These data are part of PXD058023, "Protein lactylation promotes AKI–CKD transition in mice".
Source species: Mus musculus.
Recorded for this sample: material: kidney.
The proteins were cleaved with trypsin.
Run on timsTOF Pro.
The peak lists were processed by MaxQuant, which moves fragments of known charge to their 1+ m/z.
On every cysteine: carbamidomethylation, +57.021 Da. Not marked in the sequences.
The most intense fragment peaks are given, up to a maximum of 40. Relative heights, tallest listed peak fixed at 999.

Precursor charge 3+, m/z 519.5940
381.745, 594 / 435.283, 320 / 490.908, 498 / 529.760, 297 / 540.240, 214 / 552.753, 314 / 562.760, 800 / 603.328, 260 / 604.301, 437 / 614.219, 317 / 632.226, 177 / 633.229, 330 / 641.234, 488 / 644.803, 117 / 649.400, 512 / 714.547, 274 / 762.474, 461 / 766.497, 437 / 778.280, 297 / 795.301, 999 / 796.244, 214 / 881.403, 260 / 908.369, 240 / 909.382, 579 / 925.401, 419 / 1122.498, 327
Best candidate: YHSDEYIK[hydroxyisobutyryl]FLR
Estimated probability: 0.40
Not ruled out: none in contention
Fragment ions: 649.400 (y4) | 762.474 (y5) | 381.745 (y5++) | 632.226 (b5) | 795.301 (b6) | 908.369 (b7) | 1122.498 (b8) | 614.219 (b5-H2O) | 552.753 (b8-H2O++)